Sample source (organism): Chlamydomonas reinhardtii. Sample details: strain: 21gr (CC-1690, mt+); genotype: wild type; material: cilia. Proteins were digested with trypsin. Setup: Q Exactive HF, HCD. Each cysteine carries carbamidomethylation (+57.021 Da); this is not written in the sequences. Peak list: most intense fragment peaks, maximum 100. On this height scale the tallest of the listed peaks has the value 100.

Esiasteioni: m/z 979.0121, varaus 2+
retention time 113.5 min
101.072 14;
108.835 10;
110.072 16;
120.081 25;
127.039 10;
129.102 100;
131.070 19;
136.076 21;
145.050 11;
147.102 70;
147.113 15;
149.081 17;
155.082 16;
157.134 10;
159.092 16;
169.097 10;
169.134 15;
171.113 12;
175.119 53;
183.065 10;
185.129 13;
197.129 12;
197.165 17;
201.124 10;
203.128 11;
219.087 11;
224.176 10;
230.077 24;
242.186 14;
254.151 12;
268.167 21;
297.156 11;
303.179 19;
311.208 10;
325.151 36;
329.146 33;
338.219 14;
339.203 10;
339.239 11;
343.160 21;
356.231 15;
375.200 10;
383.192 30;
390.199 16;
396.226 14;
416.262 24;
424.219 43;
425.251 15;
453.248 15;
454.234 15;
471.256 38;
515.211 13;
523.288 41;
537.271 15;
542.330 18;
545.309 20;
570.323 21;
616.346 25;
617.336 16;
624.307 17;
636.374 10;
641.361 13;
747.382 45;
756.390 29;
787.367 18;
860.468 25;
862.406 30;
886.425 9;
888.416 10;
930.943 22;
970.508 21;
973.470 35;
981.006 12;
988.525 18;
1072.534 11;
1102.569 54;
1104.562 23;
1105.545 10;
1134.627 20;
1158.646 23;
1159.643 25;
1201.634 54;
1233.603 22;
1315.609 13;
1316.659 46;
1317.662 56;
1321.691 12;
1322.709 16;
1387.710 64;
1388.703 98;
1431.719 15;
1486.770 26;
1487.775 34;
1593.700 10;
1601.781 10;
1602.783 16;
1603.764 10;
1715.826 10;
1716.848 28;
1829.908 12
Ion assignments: 1388.703: y12 13C; 1387.710: y12; 1317.662: y11 13C; 1102.569: y9; 1201.634: y10; 175.119: y1; 1316.659: y11; 747.382: y6; 471.256: b4; 1487.775: y13 13C; 329.146: int(NDV); 756.390: b7; 1486.770: y13; 616.346: y5; 860.468: y7; 416.262: y3; 343.160: int(LND); 570.323: b5; 970.508: parent-17^2; 545.309: y4; 303.179: y2; 542.330: a5; 988.525: y8; 1602.783: y14 13C; 356.231: b3; 454.234: b4-17; 453.248: b4-18; 338.219: b3-18; 101.072: imm Q; 242.186: b2; 641.361: b6; 1601.781: y14; 1715.826: y15; 339.203: b3-17; 224.176: b2-18
Peptide candidates:
- KLNDVADVNQIMAEIQR: 99%
Theoretical neutral mass: 1956.0099 Da | Mass error: -0.1 ppm | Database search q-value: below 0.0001 | Neutral mass: 1956.010 Da